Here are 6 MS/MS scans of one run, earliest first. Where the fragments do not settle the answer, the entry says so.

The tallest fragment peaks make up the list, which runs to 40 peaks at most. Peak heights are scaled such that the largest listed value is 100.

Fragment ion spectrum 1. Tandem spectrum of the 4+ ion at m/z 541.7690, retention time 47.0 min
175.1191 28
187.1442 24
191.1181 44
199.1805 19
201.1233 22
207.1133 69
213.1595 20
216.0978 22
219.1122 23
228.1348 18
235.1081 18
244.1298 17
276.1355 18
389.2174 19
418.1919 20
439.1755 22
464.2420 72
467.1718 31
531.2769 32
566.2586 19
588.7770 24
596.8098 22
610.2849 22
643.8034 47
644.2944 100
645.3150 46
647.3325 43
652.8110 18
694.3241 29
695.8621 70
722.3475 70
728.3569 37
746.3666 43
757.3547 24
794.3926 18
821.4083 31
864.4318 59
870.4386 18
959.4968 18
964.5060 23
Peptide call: KDSSINTIQSMHVGEFNQK selected as M+1 (0.99)
Fragment annotation:
int SI 201.12
int NT 216.10
int IN 228.13
b2 244.13
y3 389.22
b4 418.19
b5 531.28
y10^2 588.78
y11-H2O^2 643.80
y11-NH3^2 644.29
b6 645.32
y11^2 652.81
y6 722.35
b7-H2O 728.36
b7 746.37
y7 821.41
y15-H2O^2 864.43

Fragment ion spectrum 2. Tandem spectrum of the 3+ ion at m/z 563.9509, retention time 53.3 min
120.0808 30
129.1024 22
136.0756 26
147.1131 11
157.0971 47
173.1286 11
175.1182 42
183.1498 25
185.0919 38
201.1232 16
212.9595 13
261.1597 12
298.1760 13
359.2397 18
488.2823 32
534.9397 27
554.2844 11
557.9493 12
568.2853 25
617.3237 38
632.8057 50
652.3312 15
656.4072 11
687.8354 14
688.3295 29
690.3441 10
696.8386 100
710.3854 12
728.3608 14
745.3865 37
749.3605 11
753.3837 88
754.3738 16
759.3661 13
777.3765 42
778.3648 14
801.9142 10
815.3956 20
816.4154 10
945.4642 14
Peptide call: SPLQELSPAQEEALR with a sodium ion in place of a proton (+21.982 Da); the site is not settled (0.90)
Fragment annotation:
a2 157.10
int LS-CO 173.13
y1 175.12
b2 185.09
int LS 201.12
b3 298.18
y3 359.24
y4 488.28
y14^3 534.94
prec-H2O^3 557.95
y5 617.32
y11^2 632.81
y12-H2O^2 687.84
y12-NH3^2 688.33
b6 690.34
y12^2 696.84
y6-NH3 728.36
y6 745.39
y13^2 753.38
b7-H2O 759.37
b7 777.38
y14^2 801.91
y7 816.42
b9 945.46

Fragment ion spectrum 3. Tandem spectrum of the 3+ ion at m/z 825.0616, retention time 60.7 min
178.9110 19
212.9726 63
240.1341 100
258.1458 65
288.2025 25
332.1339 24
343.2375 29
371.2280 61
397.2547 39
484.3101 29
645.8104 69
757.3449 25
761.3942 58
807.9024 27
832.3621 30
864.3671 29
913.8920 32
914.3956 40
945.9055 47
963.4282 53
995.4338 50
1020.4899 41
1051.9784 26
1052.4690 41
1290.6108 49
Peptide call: ASVLIVYGDQDPM[Oxidation]GQTSFEHLK + a sodium ion in place of a proton (+21.982 Da) (site open) (0.40); else something unlisted (0.60)
Fragment annotation:
b3-H2O 240.13
b3 258.15
b4 371.23
y3 397.25
b5 484.31
y11^2 645.81
y15^2 864.37
y16^2 945.91
y17-CH4SO^2 963.43
y17^2 995.43
y18^2 1051.98
y11 1290.61

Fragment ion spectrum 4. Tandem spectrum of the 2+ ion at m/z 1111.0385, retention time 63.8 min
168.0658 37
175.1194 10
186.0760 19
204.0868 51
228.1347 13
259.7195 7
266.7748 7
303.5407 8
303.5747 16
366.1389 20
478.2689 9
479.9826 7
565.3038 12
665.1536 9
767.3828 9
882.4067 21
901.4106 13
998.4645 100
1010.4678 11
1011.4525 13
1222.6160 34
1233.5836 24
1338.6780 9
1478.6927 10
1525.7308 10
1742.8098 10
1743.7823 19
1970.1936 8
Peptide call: VQIHSMADQVLPPGWQEER selected as M+1 (0.85); else something unlisted (0.15)
Fragment annotation:
y1 175.12
b2 228.13
b4 478.27
b5 565.30
b7 767.38
b8 882.41
y7 901.41
y8 998.46
b9 1010.47
b11 1222.62
y11 1338.68
y15 1742.81

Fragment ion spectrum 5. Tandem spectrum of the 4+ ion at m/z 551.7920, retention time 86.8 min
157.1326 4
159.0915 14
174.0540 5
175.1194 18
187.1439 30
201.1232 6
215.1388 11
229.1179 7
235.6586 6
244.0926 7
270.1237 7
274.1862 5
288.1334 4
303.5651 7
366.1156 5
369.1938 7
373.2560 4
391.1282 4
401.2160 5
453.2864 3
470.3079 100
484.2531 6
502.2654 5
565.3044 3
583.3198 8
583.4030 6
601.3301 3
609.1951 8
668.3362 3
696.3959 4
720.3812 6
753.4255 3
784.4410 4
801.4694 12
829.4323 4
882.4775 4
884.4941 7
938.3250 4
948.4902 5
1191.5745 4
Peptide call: TLWTVLDAIDQM[Oxidation]W[Dioxidation]LPVVR (0.90)
Fragment annotation:
immonium W 159.09
y1 175.12
a2 187.14
int TV 201.12
b2 215.14
int LD 229.12
y4^2 235.66
int DQ 244.09
int WT-H2O 270.12
y2 274.19
int WT 288.13
y3 373.26
int DQM[Oxidation] 391.13
b3 401.22
y4-NH3 453.29
y4 470.31
b4-H2O 484.25
b4 502.27
b5-H2O 583.32
y5 583.40
b5 601.33
int DQM[Oxidation]W[Dioxidation] 609.20
b6-H2O 696.40
y6-NH3 784.44
y6 801.47
b7 829.43
b8-H2O 882.48
y7-CH4SO 884.49
y7 948.49
y9 1191.57

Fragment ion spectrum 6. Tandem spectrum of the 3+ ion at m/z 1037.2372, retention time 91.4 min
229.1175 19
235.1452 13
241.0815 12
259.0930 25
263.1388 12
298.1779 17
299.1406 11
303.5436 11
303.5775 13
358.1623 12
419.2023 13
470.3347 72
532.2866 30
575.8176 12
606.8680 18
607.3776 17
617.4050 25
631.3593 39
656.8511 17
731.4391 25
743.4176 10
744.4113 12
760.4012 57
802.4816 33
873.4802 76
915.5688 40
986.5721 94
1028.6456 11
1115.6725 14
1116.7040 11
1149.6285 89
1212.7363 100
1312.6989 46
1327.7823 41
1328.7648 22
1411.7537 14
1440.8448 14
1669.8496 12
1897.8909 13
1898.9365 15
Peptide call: AD[Dehydrated]IHLVELLYYVEELDPSLLANFPLLK (0.85); else something unlisted (0.15)
Fragment annotation:
int VE 229.12
int YV-CO 235.15
int EE-H2O 241.08
int EE 259.09
int YV 263.14
int PSL 298.18
int VEE 358.16
b4 419.20
y4 470.33
b5 532.29
y11^2 606.87
y5 617.41
b6 631.36
b11^2 656.85
y6 731.44
b7 760.40
y7 802.48
b8 873.48
y8 915.57
b9 986.57
y9 1028.65
y10 1115.67
b10 1149.63
y11 1212.74
b11 1312.70
y12 1327.78
b12 1411.75
y13 1440.84
b14 1669.85

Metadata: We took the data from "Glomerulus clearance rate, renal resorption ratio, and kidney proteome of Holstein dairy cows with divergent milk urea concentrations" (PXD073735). Material from Bos taurus was analysed. The sample: strain: German Holstein; material: kidney cortex and medulla; medium: total mixed ration, 15% crude protein. Protein cleavage by trypsin. The measurements were made on Q Exactive HF.